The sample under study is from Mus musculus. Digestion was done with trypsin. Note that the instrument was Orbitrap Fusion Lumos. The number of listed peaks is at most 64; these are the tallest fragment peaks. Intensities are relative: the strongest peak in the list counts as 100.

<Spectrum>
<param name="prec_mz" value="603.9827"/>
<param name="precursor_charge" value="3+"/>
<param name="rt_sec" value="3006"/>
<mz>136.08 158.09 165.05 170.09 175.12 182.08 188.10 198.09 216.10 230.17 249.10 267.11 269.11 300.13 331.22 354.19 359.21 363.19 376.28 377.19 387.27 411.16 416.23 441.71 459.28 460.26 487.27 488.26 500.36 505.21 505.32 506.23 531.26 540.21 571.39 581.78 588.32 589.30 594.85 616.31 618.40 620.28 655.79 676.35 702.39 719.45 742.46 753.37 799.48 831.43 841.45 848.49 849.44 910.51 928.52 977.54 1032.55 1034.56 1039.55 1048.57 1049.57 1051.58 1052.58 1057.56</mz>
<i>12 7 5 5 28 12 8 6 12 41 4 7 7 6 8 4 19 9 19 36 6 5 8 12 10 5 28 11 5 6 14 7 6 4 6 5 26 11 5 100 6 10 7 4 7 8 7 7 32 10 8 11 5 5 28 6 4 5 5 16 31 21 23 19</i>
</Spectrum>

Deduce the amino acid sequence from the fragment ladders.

Neutral mass 1808.926 Da (precursor m/z 603.9827, 3+).

From the C-terminus, the y series, with water plus one proton (19.018) as its origin:
y1 175.12: +156.10 = R
y3 387.27: +212.15 = tentatively L/I + V, order unknown
y4 500.36: +113.09 = L/I
y5 571.39: +71.03 = A
y7 742.46: +171.07 = tentatively G + N, order unknown
y8 799.48: +57.02 = G
y9 928.52: +129.04 = E
y10 1057.56: +129.04 = E
Gap between the last y ion and the whole peptide (MH+): 752.37 = a gap that this step does not resolve

Start at 1.007 (a proton) and follow the b series from the N-terminus:
b1 359.21: +358.20 = E with the terminal +229.16
b2 416.23: +57.02 = G
b3 487.27: +71.04 = A
b4 616.31: +129.04 = E
b5 753.37: +137.06 = H

That gives [+229.1629]-EGAEHEEG<171.07>AL<212.15>R; these steps do not settle the rest. Any L could be I.

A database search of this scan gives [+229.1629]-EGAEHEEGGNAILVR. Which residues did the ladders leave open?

171.07: GN, 171.064 by calculation
212.15: LV, 212.152 by calculation
Whole peptide: calculated 1808.922 Da, measured 1808.926.

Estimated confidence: 0.99
Labelled peaks: [(175.12, "y1"), (387.27, "y3"), (500.36, "y4"), (571.39, "y5"), (742.46, "y7"), (799.48, "y8"), (928.52, "y9"), (1057.56, "y10"), (359.21, "b1"), (416.23, "b2"), (487.27, "b3"), (616.31, "b4"), (753.37, "b5"), (377.19, "b5^2"), (441.71, "b6^2"), (506.23, "b7^2"), (620.28, "b10^2"), (655.79, "b11^2"), (158.09, "y1-NH3"), (910.51, "y9-H2O"), (1039.55, "y10-H2O"), (589.30, "y11-NH3^2"), (331.22, "a1"), (459.28, "a3"), (588.32, "a4"), (249.10, "int EH-H2O"), (267.11, "int EH"), (300.13, "int GGNA"), (230.17, "cleaved tag")]